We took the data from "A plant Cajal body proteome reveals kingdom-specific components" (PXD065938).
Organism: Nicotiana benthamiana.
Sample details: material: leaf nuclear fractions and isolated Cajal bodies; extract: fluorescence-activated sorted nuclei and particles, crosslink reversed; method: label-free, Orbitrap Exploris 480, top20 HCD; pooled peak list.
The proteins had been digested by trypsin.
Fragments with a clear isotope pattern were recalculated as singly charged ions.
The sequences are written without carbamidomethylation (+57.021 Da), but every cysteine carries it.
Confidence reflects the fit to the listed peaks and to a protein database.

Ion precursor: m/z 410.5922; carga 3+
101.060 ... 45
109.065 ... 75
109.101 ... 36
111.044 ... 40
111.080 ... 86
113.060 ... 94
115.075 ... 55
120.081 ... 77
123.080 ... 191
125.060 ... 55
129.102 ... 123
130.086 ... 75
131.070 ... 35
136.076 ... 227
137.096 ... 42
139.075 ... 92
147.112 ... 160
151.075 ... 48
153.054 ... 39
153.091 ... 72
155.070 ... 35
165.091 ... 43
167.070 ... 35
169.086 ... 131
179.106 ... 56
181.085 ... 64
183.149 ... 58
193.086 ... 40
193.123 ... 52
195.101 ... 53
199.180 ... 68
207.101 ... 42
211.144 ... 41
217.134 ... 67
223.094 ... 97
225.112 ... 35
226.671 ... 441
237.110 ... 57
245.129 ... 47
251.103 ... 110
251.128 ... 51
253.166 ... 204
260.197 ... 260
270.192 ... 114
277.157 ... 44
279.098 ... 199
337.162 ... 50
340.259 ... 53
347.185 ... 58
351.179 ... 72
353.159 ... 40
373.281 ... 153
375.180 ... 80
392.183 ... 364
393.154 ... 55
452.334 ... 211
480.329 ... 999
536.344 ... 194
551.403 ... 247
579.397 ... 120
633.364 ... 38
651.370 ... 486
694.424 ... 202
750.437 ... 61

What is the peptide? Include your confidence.
  LRPLVDYLLK [0.99]

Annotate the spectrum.
- y1-H2O, 129.102
- y1-NH3, 130.086
- imm. Y, 136.076
- y1, 147.112
- int PL-CO, 183.149
- int PL, 211.144
- int DY-CO, 251.103
- b2-NH3, 253.166
- y2, 260.197
- b2, 270.192
- int YL, 277.157
- int DY, 279.098
- y3, 373.281
- int DYL, 392.183
- a4, 452.334
- b4, 480.329
- y4, 536.344
- a5, 551.403
- b5, 579.397
- y5-H2O, 633.364
- y5, 651.370
- b6, 694.424
- y6, 750.437

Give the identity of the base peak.
You are looking at b4 at m/z 480.329, which corresponds to the first 4 residues (LRPL), charge 1+.

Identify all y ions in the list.
y1, y2, y3, y4, y5 and y6.

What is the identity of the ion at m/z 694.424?
The signal at m/z 694.424 corresponds to b6, namely the first 6 residues (LRPLVD), charge 1+.